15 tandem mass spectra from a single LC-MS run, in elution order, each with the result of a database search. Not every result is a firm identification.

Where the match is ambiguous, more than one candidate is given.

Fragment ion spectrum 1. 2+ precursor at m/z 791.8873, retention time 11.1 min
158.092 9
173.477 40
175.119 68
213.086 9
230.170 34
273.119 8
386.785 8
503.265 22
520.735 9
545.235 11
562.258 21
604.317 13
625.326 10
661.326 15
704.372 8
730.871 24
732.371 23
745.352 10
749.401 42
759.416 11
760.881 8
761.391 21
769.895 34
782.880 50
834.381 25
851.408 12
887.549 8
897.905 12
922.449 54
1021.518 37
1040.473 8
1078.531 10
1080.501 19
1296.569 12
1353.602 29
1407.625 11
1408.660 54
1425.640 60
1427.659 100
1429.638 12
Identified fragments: y1 +R (175.119), y6 (562.258), y7 +V (661.326), y8 +W[Trp->Kynurenin] (851.408), y10 +TQ (1080.501), y12 +SE (1296.569), b3 +[TMT6plex]-GSE (503.265), b4 +T (604.317), b5 +Q (732.371), b6 +W[Trp->Kynurenin] (922.449), b7 +V (1021.518), b8 +G (1078.531), b12 (1408.660), y1-NH3 (158.092), y2-NH3 (273.119), y6-NH3 (545.235), y8-NH3 (834.381), prec-H2O²⁺ (782.880), whole tag (230.170)
Hits:
* [TMT6plex]-GSETQW[Trp->Kynurenin]VGGSADR [probable]

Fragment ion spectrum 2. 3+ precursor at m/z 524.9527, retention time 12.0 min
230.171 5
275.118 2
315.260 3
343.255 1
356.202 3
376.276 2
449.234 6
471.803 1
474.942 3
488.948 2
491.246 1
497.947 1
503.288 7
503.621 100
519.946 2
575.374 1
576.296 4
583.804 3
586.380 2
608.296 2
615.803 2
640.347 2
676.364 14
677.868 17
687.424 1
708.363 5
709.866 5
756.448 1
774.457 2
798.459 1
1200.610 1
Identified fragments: y1 +K[TMT6plex] (376.276), y3 +AQ (575.374), y9²⁺ (615.803), b1 +[TMT6plex]-I (343.255), b4 +AAT (586.380), y9-CH4SO²⁺ (583.804), a1 (315.260), prec-CH4SO³⁺ (503.621), whole tag (230.171)
Hits:
* [TMT6plex]-IAATM[Oxidation]ENAQK[TMT6plex] and a sodium ion in place of a proton (+21.982 Da), position not fixed by the fragments [uncertain]

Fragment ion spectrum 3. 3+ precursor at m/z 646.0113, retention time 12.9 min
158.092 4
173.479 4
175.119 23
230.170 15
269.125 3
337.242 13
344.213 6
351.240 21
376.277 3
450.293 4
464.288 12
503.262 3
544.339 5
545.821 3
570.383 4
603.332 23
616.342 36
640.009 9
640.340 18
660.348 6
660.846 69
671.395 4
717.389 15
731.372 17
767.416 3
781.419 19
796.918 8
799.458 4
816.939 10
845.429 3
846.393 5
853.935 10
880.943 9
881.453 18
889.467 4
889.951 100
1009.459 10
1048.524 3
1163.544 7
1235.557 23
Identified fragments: y1 +R (175.119), y4 +QAE (503.262), y5 +I (616.342), y6 +D (731.372), y7 +D (846.393), y8 +Y (1009.459), y10 +PE (1235.557), y11²⁺ +K[TMT6plex] (796.918), b1 +[TMT6plex]-N (344.213), b2²⁺ +K[TMT6plex] (351.240), b4²⁺ +PE (464.288), b5²⁺ +Y (545.821), b6²⁺ +D (603.332), b7²⁺ +D (660.846), b8²⁺ +I (717.389), b9²⁺ +Q (781.419), b10²⁺ +A (816.939), b11²⁺ +E (881.453), y1-NH3 (158.092), prec-H2O³⁺ (640.009), prec-NH3³⁺ (640.340), whole tag (230.170)
Hits:
* [TMT6plex]-NK[TMT6plex]PEYDDIQAER [secure]

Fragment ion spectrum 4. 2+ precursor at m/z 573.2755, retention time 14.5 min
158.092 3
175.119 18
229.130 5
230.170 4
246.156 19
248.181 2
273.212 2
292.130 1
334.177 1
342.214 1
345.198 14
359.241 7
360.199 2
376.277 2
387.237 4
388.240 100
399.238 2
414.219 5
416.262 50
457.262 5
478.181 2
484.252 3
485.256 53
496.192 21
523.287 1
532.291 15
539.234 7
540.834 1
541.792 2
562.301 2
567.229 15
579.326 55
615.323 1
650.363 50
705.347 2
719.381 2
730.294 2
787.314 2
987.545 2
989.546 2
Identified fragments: y1 +R (175.119), y2 +A (246.156), y3 +L (359.241), y4 +G (416.262), y5 +Y (579.326), y6 +A (650.363), b1 +[TMT6plex]-D (345.198), b2 +C[Trioxidation] (496.192), b3 +A (567.229), b4 +Y (730.294), b5 +G (787.314), y1-NH3 (158.092), y2-NH3 (229.130), y3-NH3 (342.214), y4-NH3 (399.238), y5-NH3 (562.301), b2-H2O (478.181), a3 (539.234), AYG internal (292.130), YGL internal (334.177), whole tag (230.170)
Hits:
* [TMT6plex]-DC[Trioxidation]AYGLAR [probable]

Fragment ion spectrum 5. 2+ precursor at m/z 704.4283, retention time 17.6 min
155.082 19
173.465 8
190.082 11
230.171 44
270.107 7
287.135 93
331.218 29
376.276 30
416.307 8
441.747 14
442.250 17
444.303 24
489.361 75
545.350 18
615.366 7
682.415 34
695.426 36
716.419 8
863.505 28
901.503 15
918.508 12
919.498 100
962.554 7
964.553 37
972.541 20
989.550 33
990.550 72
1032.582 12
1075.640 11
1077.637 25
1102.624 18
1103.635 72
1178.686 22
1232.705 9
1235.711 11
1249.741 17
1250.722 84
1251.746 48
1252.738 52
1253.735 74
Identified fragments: y1 +K[TMT6plex] (376.276), y2 +I (489.361), y6 (863.505), y7 +T (964.553), y8 +L (1077.637), b1 +[TMT6plex]-T (331.218), b2 +L (444.303), b3 +T (545.350), b7 (919.498), b8 +I (1032.582), a2 (416.307), prec-H2O²⁺ (695.426), whole tag (230.171)
Hits:
* [TMT6plex]-TLTGTTDIK[TMT6plex] [secure]

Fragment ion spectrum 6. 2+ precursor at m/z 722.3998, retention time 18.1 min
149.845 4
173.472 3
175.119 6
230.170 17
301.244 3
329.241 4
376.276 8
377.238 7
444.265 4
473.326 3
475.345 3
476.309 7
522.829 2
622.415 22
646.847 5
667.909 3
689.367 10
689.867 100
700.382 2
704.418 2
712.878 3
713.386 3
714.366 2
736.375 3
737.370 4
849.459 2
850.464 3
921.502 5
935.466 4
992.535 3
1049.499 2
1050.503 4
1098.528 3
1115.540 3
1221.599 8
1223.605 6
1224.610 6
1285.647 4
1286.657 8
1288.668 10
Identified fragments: -
Hits: no peptide assigned

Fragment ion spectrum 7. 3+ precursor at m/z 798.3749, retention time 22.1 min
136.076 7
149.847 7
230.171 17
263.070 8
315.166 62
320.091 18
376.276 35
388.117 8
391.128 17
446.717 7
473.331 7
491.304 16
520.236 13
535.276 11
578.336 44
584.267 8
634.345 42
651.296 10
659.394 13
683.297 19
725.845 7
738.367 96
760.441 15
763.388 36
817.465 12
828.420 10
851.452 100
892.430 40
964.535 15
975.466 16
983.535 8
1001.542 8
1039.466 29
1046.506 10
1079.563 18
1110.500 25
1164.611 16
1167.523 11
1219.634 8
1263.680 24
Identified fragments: y1 +K[TMT6plex] (376.276), y2 +D (491.304), y3 +S (578.336), y4 +C[Carbamidomethyl] (738.367), y5 +L (851.452), y6 +I (964.535), y7 +D (1079.563), b7 (1039.466), b8 +A (1110.500), b9 +G (1167.523), M[Oxidation]D internal (263.070), GM[Oxidation]D internal (320.091), AGM[Oxidation]D internal (391.128), whole tag (230.171)
Hits:
* [TMT6plex]-M[Dioxidation]SAVEEMAGM[Oxidation]DILC[Carbamidomethyl]SDK[TMT6plex] [favoured]
* [TMT6plex]-MSAVEEM[Dioxidation]AGM[Oxidation]DILC[Carbamidomethyl]SDK[TMT6plex] [outside chance]
These differ only in where the modification sits.

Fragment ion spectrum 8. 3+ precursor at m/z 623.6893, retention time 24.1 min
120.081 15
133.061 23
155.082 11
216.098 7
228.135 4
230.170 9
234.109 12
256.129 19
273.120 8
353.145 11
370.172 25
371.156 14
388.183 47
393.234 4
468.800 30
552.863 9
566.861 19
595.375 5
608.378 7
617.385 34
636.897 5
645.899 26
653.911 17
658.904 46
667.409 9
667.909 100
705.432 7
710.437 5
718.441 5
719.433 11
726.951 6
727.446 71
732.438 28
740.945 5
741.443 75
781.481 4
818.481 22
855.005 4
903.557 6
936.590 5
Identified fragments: y1 +N (133.061), y2 +T (234.109), y4 +PG (388.183), b1 +[TMT6plex]-Y (393.234), b4 +SVK[TMT6plex] (936.590), b4²⁺ (468.800), b6²⁺ +PV (566.861), b7²⁺ +T (617.385), b8²⁺ +T (667.909), b9²⁺ +F (741.443), b11²⁺ +PG (818.481), y2-H2O (216.098), y3-H2O (273.120), y4-H2O (370.172), y4-NH3 (371.156), b7-H2O²⁺ (608.378), b8-H2O²⁺ (658.904), b9-H2O²⁺ (732.438), PG internal (155.082), PGT internal (256.129), imm F (120.081), whole tag (230.170)
Hits:
* [TMT6plex]-YSVK[TMT6plex]PVTTFPGTN [secure]

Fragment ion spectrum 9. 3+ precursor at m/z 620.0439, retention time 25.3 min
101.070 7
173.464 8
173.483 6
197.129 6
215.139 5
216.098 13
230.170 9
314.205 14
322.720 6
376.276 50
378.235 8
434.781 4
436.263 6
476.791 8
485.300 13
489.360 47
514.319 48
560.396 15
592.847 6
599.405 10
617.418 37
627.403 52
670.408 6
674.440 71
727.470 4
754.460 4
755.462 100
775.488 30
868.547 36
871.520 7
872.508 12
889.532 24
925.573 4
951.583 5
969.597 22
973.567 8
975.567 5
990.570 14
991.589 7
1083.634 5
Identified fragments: y1 +K[TMT6plex] (376.276), y2 +L (489.360), y3 +A (560.396), y4 +G (617.418), y5 +G (674.440), y6 +T (775.488), y7 +N (889.532), y8 +T (990.570), b4 (514.319), b5 +L (627.403), b6 +Q (755.462), b7 +L (868.547), b8 +T (969.597), b9 +N (1083.634), y4-H2O (599.405), y7-H2O (871.520), y7-NH3 (872.508), y7-H2O²⁺ (436.263), b8-H2O (951.583), a6 (727.470), LT-H2O internal (197.129), LT internal (215.139), TN internal (216.098), imm Q (101.070), whole tag (230.170)
Hits:
* [TMT6plex]-VAGGLQLTNTGGALK[TMT6plex] [secure]

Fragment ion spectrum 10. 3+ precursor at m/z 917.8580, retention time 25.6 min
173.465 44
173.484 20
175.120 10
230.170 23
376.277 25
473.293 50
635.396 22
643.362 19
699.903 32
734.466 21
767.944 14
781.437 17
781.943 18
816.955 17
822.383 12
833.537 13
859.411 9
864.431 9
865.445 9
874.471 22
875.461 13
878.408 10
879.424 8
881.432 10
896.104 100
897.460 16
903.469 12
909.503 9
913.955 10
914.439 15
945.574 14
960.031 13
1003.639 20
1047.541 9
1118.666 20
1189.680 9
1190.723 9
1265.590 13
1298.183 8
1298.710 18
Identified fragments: y1 +K[TMT6plex] (376.277), y4 +TSA (635.396), y5 +V (734.466), y6 +V (833.537), y8 +GL (1003.639), y9 +N[Deamidated] (1118.666), b3 +[TMT6plex]-SGV (473.293), b5 +K[TMT6plex]D (945.574), b8²⁺ +PEN (643.362), b9²⁺ +L (699.903), b10²⁺ +Y (781.437), b11²⁺ +A (816.955), b12²⁺ +N[Deamidated] (874.471), y13-NH3²⁺ (781.943), whole tag (230.170)
Hits:
* [TMT6plex]-SGVK[TMT6plex]DPENLYAN[Deamidated]GLVVTSAK[TMT6plex] as its M+1 isotope [probable]

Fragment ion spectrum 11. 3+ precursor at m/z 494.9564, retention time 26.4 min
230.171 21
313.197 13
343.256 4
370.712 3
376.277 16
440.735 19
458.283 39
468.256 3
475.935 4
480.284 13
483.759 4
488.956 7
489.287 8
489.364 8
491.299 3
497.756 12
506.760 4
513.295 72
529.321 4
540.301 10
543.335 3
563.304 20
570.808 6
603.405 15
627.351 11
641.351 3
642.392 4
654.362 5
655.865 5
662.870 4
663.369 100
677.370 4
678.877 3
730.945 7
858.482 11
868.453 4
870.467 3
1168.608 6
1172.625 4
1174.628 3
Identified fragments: y1 +K[TMT6plex] (376.277), y2 +I (489.364), y3 +N (603.405), y4²⁺ +D[Cation:Na] (370.712), y7²⁺ +ALT (513.295), y8²⁺ +D (570.808), b1 +[TMT6plex]-L (343.256), b2 +D (458.283), b3 +A (529.321), prec-H2O³⁺ (488.956), prec-NH3³⁺ (489.287), whole tag (230.171)
Hits:
* [TMT6plex]-LDALTDNIK[TMT6plex], carrying a sodium ion in place of a proton (+21.982 Da) at an undetermined site [probable]

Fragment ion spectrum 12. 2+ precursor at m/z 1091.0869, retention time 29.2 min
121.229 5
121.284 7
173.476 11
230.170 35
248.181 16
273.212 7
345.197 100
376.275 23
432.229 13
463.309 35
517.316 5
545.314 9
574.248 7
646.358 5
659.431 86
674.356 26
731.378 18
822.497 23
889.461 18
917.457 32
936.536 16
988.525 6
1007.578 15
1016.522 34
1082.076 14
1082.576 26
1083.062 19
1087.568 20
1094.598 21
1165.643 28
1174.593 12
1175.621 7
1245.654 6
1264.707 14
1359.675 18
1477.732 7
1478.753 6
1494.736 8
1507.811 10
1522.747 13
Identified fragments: y1 +K[TMT6plex] (376.275), y2 +S (463.309), y4 +PV (659.431), y5 +Y (822.497), y6 +N (936.536), y7 +A (1007.578), y8 +S (1094.598), y9 +A (1165.643), y10 +V (1264.707), y12 +GW (1507.811), b1 +[TMT6plex]-N[Deamidated] (345.197), b2 +S (432.229), b3 +I (545.314), b4 +E (674.356), b5 +G (731.378), b6 +W (917.457), b7 +V (1016.522), b8 +A (1087.568), b9 +S (1174.593), b11 +AN (1359.675), b12 +Y (1522.747), a3 (517.316), a4 (646.358), a6 (889.461), a7 (988.525), a12 (1494.736), prec-H2O²⁺ (1082.076), prec-NH3²⁺ (1082.576), whole tag (230.170)
Hits:
* [TMT6plex]-N[Deamidated]SIEGWVASANYPVSK[TMT6plex] [secure]

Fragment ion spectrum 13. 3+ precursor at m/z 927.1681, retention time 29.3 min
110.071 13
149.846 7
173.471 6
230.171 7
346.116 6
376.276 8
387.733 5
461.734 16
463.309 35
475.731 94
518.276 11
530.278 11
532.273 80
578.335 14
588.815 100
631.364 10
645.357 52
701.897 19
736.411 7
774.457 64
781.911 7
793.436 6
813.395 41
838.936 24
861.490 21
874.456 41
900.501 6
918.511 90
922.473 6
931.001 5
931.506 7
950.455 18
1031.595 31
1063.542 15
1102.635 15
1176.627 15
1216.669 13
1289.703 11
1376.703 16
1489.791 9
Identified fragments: y1 +K[TMT6plex] (376.276), y2 +S (463.309), y3 +D (578.335), y5 +PV (774.457), y5²⁺ (387.733), y6 +S (861.490), y7 +G (918.511), y8 +I (1031.595), y9 +A (1102.635), y10 +N (1216.669), y11 +C[Carbamidomethyl] (1376.703), y12 +L (1489.791), b3 +[TMT6plex]-GEN (530.278), b6 +PGE (813.395), b7 +H (950.455), b7²⁺ (475.731), b8 +I (1063.542), b8²⁺ (532.273), b9 +L (1176.627), b9²⁺ (588.815), b10 +I (1289.703), b10²⁺ (645.357), b11²⁺ +L (701.897), b12²⁺ +C[Carbamidomethyl] (781.911), b13²⁺ +N (838.936), b14²⁺ +A (874.456), b15²⁺ +I (931.001), y7-H2O (900.501), C[Carbamidomethyl]NA internal (346.116), imm H (110.071), whole tag (230.171), b15²⁺ 13C (931.506)
Hits:
* [TMT6plex]-GENPGEHILILC[Carbamidomethyl]NAIGSPVDSK[TMT6plex] as its M+1 isotope [secure]

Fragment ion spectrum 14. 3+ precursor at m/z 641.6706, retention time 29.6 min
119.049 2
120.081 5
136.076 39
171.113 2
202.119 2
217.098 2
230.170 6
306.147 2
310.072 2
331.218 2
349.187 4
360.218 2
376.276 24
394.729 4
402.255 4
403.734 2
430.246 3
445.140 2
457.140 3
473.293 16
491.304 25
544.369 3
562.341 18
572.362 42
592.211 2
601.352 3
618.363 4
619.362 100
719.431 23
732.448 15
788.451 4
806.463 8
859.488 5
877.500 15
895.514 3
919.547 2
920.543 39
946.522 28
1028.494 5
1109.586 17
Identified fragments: y1 +K[TMT6plex] (376.276), y2 +D (491.304), y3 +A (562.341), y4 +G (619.362), y5 +L (732.448), y6 +Y (895.514), b1 +[TMT6plex]-T (331.218), b2 +A (402.255), b3 +A (473.293), b4 +V (572.362), b5 +F (719.431), b6 +S (806.463), b7 +A (877.500), b8 +C[Trioxidation] (1028.494), y4-H2O (601.352), b6-H2O (788.451), b7-H2O (859.488), a4 (544.369), AV internal (171.113), FSA internal (306.147), SAC[Trioxidation] internal (310.072), FSAC[Trioxidation] internal (457.140), imm F (120.081), imm Y (136.076), whole tag (230.170)
Hits:
* [TMT6plex]-TAAVFSAC[Trioxidation]YLGADK[TMT6plex] [probable]

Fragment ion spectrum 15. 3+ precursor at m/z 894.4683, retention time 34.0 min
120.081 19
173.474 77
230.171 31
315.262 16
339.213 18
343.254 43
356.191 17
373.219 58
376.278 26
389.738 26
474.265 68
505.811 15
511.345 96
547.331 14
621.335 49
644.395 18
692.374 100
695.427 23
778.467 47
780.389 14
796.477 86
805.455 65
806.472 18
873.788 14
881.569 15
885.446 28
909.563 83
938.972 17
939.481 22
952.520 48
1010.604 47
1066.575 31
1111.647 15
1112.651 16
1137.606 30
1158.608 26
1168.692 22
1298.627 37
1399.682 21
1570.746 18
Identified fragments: y3 +PTR (373.219), y4 +T (474.265), y5 +F (621.335), y6 +A (692.374), y7 +L (805.455), y8 +F (952.520), y9 +N (1066.575), y10 +A (1137.606), y14 (1570.746), b1 +[TMT6plex]-L (343.254), b3 +PA (511.345), b5 +PS (695.427), b6 +T (796.477), b7 +I (909.563), b8 +T (1010.604), b9 +T (1111.647), b10 +G (1168.692), y3-NH3 (356.191), b6-H2O (778.467), a1 (315.262), a7 (881.569), imm F (120.081), whole tag (230.171), b9 13C (1112.651)
Hits:
* [TMT6plex]-LPAPSTITTGN[Deamidated]TC[Carbamidomethyl]ANFLAFTPTR [uncertain]
* [TMT6plex]-LPAPSTITTGNTC[Carbamidomethyl]AN[Deamidated]FLAFTPTR [outside chance]
* [TMT6plex]-LPAPSTITTGNTC[Carbamidomethyl]ANFLAFTPTR as its M+1 isotope [outside chance]
Deamidation and a 13C precursor both add about 1 Da.

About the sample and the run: This one is from Chlamydomonas reinhardtii. Cells grown in TAP or nitrogen-free TAP under continuous light at 25 °C; extracellular vesicles isolated from culture medium and proteins analysed by LC-MS/MS on an Orbitrap Fusion. Sample conditions: material: extracellular vesicles from culture medium. Protease used: trypsin. These are HCD spectra acquired on Orbitrap Fusion.